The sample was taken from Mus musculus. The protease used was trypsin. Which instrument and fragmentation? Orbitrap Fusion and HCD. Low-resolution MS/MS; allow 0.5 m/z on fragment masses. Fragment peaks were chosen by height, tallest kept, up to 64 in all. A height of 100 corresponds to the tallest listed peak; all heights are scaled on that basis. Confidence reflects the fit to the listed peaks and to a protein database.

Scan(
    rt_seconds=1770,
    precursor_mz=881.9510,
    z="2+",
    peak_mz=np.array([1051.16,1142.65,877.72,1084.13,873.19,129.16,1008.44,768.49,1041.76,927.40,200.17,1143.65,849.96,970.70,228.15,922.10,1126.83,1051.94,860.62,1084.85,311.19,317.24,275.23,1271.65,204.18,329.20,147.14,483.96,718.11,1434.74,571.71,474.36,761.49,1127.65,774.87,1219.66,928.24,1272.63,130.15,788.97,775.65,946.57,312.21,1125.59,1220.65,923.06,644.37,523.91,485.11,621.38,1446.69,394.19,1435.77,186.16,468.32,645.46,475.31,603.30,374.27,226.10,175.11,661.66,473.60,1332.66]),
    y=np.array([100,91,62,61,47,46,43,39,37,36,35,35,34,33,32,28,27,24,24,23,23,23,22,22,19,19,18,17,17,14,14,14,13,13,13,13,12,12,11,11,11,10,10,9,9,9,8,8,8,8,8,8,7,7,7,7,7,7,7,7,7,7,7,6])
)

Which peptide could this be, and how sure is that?
NLTYEPVERTQDLGK - 99%

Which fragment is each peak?
147.14 y(1)
204.18 y(2)
317.24 y(3)
946.57 y(8)
1142.65 y(10)
1271.65 y(11)
1434.74 y(12)
718.11 y(12)²⁺
768.49 y(13)²⁺
228.15 b(2)
329.20 b(3)
621.38 b(5)
1446.69 b(12)
129.16 y(1)-H2O
186.16 y(2)-H2O
644.37 y(6)-NH3
1125.59 y(10)-NH3
311.19 b(3)-H2O
603.30 b(5)-H2O
200.17 a(2)
873.19 prec-H2O²⁺
1143.65 y(10) iso1
1272.63 y(11) iso1
1435.77 y(12) iso1

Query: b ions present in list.
b2, b3, b5 and b12.

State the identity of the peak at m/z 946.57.
The annotation at m/z 946.57 is y(8), which stands for the last 8 residues (ERTQDLGK), charge 1+.

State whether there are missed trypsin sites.
missed=1; after R9.

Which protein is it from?
Protein Shroom3 (Shroom3, Q9QXN0), residues 1629 to 1643.